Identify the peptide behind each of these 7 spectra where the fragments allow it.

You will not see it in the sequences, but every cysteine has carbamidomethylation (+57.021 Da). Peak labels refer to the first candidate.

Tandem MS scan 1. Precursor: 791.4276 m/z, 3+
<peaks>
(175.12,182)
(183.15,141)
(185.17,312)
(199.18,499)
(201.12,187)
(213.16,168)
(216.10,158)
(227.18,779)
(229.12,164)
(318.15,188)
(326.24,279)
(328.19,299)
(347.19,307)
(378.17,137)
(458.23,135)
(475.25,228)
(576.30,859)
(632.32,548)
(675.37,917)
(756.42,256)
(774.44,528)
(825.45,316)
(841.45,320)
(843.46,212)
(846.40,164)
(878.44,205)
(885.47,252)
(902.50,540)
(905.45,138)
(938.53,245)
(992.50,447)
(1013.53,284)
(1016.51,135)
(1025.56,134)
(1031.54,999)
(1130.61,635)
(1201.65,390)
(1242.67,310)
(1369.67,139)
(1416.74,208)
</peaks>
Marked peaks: {"y3": 347.19, "y4": 475.25, "y5": 576.30, "y6": 675.37, "y7": 774.44, "y8": 902.50, "y9": 1031.54, "y10": 1130.61, "y11": 1201.65, "y13": 1416.74, "b2": 227.18, "b3": 326.24, "b9": 756.42, "b10": 843.46, "b14": 1242.67, "y4-NH3": 458.23, "y8-NH3": 885.47, "y9-H2O": 1013.53, "b10-H2O": 825.45, "b11-H2O": 938.53, "b12-H2O": 1025.56, "a2": 199.18, "internal LV-CO": 185.17, "internal SL": 201.12, "internal LV": 213.16, "internal SQ": 216.10, "internal VE": 229.12}
Putative peptide: LLVASGSGASLSQAVEQVVTQAEK 0.99
Matched intensity: 77%
Protein match: ABC-2 family transporter protein (SRIMR7_32620, A0ABY3ZAV4)
Precursor neutral mass: 2371.261 Da

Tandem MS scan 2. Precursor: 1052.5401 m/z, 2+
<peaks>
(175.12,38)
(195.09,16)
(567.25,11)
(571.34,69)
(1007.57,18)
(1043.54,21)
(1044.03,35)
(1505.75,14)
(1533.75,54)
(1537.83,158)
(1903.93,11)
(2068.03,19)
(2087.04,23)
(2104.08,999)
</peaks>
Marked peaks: {"y1": 175.12, "y4": 571.34, "y8": 1007.57, "y12": 1537.83, "b2": 195.09, "b6": 567.25, "b14": 1533.75, "a14": 1505.75, "precursor-H2O^2": 1043.54, "precursor-NH3^2": 1044.03, "precursor": 2104.08}
Putative peptide: GHSAVDWSTRPLPEPWLR 0.90
Matched intensity: 96%
Protein match: Ribonuclease D (rnd, A0ABY3YY43)
Precursor neutral mass: 2103.066 Da

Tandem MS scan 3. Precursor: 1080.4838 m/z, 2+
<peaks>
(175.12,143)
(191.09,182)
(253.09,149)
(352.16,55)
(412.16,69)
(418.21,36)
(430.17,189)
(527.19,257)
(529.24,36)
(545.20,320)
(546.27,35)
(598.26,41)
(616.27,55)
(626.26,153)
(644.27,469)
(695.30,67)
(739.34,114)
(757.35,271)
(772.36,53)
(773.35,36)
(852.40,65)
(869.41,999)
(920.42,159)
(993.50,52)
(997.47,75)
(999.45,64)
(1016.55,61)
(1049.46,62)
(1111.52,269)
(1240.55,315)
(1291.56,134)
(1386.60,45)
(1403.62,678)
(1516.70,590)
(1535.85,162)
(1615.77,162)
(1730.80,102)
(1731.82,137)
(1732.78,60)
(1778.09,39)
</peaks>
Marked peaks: {"y1": 175.12, "y3": 418.21, "y4": 546.27, "y6": 772.36, "y7": 869.41, "y8": 997.47, "y9": 1111.52, "y10": 1240.55, "y11": 1403.62, "y12": 1516.70, "y13": 1615.77, "y14": 1730.80, "b3": 430.17, "b4": 545.20, "b5": 644.27, "b6": 757.35, "b7": 920.42, "b8": 1049.46, "b10": 1291.56, "y4-NH3": 529.24, "y7-NH3": 852.40, "y11-NH3": 1386.60, "b3-H2O": 412.16, "b4-H2O": 527.19, "b5-H2O": 626.26, "b6-H2O": 739.34, "a5": 616.27, "internal HD": 253.09, "internal HDV": 352.16, "internal PPEQQD": 695.30, "y14 M+1": 1731.82}
Putative peptide: EYHDVLYENQPPEQQDR 0.99
Matched intensity: 90%
Protein match: Disulfide bond formation protein D (bdbD3, A0ABY3Z8V2)
Precursor neutral mass: 2158.953 Da

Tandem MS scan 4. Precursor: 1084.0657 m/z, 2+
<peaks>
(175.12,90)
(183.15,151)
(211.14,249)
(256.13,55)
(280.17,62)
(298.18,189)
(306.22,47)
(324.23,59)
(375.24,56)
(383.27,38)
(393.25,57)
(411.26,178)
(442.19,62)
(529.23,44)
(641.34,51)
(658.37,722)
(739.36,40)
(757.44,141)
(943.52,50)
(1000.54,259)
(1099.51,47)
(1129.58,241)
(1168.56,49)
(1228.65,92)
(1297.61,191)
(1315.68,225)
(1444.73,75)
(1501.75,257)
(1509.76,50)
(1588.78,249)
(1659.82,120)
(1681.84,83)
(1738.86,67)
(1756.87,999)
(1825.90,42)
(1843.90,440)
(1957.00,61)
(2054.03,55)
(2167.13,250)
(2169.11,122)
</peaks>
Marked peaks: {"y1": 175.12, "y3": 375.24, "y5": 658.37, "y6": 757.44, "y7": 943.52, "y8": 1000.54, "y9": 1129.58, "y10": 1228.65, "y11": 1315.68, "y12": 1444.73, "y13": 1501.75, "y14": 1588.78, "y15": 1659.82, "y16": 1756.87, "y17": 1843.90, "y19": 2054.03, "b2": 211.14, "b3": 324.23, "b4": 411.26, "b15": 1509.76, "y5-NH3": 641.34, "y16-H2O": 1738.86, "y17-H2O": 1825.90, "b3-H2O": 306.22, "b4-H2O": 393.25, "a2": 183.15, "a4": 383.27, "precursor": 2167.13, "internal SPA": 256.13, "internal PIS-H2O": 280.17, "internal PIS": 298.18, "internal PASGE": 442.19, "internal PASGES": 529.23}
Putative peptide: LPISPASGESVEGWVPWSIR 0.99
Matched intensity: 91%
Protein match: Uncharacterized protein (SRIMR7_36810, A0ABY3ZBN4)
Precursor neutral mass: 2166.117 Da

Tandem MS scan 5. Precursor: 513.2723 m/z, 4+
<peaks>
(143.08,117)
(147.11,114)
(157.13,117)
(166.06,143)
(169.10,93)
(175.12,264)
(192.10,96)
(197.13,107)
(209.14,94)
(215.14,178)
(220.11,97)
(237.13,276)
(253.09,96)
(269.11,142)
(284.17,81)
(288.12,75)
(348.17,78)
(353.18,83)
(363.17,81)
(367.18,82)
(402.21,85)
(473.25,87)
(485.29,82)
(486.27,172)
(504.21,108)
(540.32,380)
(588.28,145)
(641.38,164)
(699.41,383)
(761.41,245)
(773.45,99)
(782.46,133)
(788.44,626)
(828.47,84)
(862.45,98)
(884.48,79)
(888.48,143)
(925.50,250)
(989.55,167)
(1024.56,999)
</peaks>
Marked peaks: {"y1": 175.12, "y5": 473.25}
Putative peptide: ASTETRPTVVVLHGEPGSGR 0.50; alternatively something else 0.50
Precursor neutral mass: 2049.060 Da

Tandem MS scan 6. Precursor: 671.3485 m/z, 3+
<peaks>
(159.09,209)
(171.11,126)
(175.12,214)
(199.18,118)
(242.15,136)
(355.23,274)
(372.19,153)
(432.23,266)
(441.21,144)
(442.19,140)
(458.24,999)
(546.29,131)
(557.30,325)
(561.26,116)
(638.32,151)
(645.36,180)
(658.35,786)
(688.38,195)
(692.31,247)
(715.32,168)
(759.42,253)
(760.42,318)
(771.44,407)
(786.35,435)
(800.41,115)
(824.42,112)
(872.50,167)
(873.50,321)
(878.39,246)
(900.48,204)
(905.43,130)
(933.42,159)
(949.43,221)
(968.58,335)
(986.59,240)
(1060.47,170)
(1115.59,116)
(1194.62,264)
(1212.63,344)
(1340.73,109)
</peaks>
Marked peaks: {"y1": 175.12, "y4": 458.24, "y5": 557.30, "y6": 658.35, "y7": 771.44, "y8": 900.48, "y11": 1115.59, "y12": 1212.63, "b9": 800.41, "y4-NH3": 441.21, "y12-H2O": 1194.62, "internal GL": 171.11, "internal PGGTE": 442.19}
Putative peptide: GGDGLSVLTPGGTEITVPGER 0.90
Matched intensity: 43%
Protein match: 2-dehydro-3-deoxygluconokinase (kdgK4, A0ABY3ZB61)
Precursor neutral mass: 2011.024 Da

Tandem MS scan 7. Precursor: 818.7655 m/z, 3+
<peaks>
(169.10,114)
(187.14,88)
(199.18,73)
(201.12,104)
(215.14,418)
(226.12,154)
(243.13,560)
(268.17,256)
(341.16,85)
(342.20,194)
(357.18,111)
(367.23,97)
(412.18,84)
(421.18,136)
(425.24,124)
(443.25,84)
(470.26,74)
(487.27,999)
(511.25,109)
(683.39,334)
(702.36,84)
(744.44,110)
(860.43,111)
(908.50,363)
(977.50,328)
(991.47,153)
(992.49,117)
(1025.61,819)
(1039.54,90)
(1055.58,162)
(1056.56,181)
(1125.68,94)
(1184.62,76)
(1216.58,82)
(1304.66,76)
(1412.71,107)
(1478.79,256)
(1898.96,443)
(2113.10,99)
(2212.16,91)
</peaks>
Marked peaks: {"y4": 487.27, "y6": 683.39, "y8": 908.50, "y9": 1039.54, "y14": 1478.79, "y18": 1898.96, "y20": 2113.10, "y21": 2212.16, "b2": 243.13, "b3": 342.20, "b4": 443.25, "b4-H2O": 425.24, "a2": 215.14, "internal PA": 169.10, "internal VT": 201.12, "internal PQ": 226.12, "internal PGW": 341.16, "internal PADH": 421.18}
Putative peptide: LEVTLPADHPLASAMPQPVPGWK 0.90
Matched intensity: 58%
Protein match: YncI copper-binding domain-containing protein (SRIMR7_19120, A0ABY3Z1V5)
Precursor neutral mass: 2453.275 Da

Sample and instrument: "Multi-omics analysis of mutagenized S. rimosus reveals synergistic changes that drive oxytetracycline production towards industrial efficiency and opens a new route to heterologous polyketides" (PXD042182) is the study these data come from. Species sampled: Streptomyces rimosus subsp. rimosus. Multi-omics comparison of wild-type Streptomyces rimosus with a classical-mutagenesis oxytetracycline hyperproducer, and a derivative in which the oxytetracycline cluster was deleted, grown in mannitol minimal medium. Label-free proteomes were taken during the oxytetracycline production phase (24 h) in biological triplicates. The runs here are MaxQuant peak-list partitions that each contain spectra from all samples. The peptides result from digestion with trypsin. Spectrometer: Q Exactive HF. The peak lists were processed by MaxQuant, which moves fragments of known charge to their 1+ m/z.